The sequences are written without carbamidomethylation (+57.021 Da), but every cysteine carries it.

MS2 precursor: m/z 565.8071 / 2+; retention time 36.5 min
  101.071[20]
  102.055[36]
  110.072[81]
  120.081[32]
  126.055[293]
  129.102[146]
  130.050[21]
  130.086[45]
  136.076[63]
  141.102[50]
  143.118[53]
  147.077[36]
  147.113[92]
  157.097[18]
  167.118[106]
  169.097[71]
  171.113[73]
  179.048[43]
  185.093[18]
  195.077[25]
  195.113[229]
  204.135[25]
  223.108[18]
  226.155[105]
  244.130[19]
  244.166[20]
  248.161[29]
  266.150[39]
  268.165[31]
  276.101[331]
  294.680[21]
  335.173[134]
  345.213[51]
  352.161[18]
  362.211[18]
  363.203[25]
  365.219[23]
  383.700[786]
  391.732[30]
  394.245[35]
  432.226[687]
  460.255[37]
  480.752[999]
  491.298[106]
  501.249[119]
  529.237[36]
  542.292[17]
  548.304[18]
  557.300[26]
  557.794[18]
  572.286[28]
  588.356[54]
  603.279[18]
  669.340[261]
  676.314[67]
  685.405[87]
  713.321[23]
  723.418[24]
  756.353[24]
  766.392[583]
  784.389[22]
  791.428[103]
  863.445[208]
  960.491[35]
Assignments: {"y_1 +C": 179.048, "y_2 +P": 276.101, "y_4 +PK": 501.249, "y_5 +A": 572.286, "y_6 +P": 669.340, "y_6 2+": 335.173, "y_7 +P": 766.392, "y_7 2+": 383.700, "y_8 +P": 863.445, "y_8 2+": 432.226, "y_9 +P": 960.491, "y_9 2+": 480.752, "b_2 +VA": 171.113, "b_3 +P": 268.165, "b_4 +P": 365.219, "a_2": 143.118, "int(AP-CO)": 141.102, "int(PP-CO)": 167.118, "int(AP)": 169.097, "int(PP)": 195.113, "int(PK)": 226.155, "int(APP)": 266.150, "int(APPP)": 363.203, "int(PAPK)": 394.245, "int(PPPPA)": 460.255, "int(PPAPK)": 491.298}
Best hit: VAPPPPAPKPC
Estimated confidence: near certain
PTMs: only the fixed ones; Formula: C52H83N13O13S; Mass error: +3.8 ppm; Cleavages seen: 8 of 10; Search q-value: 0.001; Measured neutral mass: 1129.600 Da; Cleavage: one end was not made by the enzyme; Residues the ladder does not order: V1-A2, P8-K9

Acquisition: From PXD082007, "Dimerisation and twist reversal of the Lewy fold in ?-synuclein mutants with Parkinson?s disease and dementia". Biological source: Homo sapiens. Conditions of this sample: material: brain; extract: sarkosyl-insoluble fraction; method: label-free LC-MS/MS, Q Exactive Plus. Enzymatic digestion was performed using trypsin. Precursors were fragmented using HCD.